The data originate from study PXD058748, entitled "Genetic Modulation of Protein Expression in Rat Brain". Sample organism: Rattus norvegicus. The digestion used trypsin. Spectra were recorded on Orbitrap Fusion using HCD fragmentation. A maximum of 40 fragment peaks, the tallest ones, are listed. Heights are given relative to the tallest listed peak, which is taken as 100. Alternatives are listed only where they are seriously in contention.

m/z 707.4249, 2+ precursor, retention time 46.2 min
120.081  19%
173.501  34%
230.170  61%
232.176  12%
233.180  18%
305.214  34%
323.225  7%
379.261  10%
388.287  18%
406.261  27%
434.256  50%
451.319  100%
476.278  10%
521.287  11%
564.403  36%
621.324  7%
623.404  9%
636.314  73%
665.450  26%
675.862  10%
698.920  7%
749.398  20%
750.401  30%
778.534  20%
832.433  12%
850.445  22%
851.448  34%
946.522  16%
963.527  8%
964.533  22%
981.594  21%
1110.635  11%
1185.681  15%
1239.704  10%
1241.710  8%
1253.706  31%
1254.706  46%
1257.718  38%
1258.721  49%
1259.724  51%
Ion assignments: 451.32 -> y1 +K[TMTpro]; 564.40 -> y2 +L; 665.45 -> y3 +T; 778.53 -> y4 +L; 434.26 -> b1 +[TMTpro]-E; 521.29 -> b2 +S; 636.31 -> b3 +D; 749.40 -> b4 +L; 850.45 -> b5 +T; 963.53 -> b6 +L; 832.43 -> b5-H2O; 406.26 -> a1; 305.21 -> intact tag
Best candidate: [TMTpro]-ESDLTLK[TMTpro], secure, 99%
Mods: a TMTpro tag on the N-terminus and a TMTpro tag on K7 | Formula: C50[13C]14H110N10[15N]4O20 | Theoretical neutral mass: 1412.8372 Da | Explained intensity: 42% | Bonds covered: 6 of 6 | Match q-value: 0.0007